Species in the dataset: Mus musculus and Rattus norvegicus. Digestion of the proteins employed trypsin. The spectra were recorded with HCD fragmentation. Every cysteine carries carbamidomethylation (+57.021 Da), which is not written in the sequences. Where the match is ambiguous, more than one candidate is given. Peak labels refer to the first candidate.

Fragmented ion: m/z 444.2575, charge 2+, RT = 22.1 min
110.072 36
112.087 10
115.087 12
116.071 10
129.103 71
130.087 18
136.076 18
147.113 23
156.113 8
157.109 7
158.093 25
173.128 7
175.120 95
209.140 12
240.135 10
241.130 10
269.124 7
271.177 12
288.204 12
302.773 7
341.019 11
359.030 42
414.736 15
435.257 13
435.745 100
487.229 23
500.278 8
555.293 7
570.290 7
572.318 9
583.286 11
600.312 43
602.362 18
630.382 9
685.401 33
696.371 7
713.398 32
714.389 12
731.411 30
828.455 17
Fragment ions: y1 (175.12), y2 (288.20), y5 (602.36), y6 (731.41), b4 (487.23), b5 (600.31), b6 (713.40), y1-H2O (157.11), y1-NH3 (158.09), y2-NH3 (271.18), y6-NH3 (714.39), b2-NH3 (269.12), b5-NH3 (583.29), b6-NH3 (696.37), a5 (572.32), a6 (685.40), p-H2O++ (435.26), p-NH3++ (435.75), immonium R-NH3 (112.09)
Match: RENSLLR
Match confidence: 0.99
Next best: none in contention
Elemental formula: C36H66N14O12
Calculated monoisotopic mass: 886.4985 Da
Precursor error: +2.2 ppm
Explained intensity: 58%
Backbone bonds with an ion: 5 of 6
Neutral mass: 886.500 Da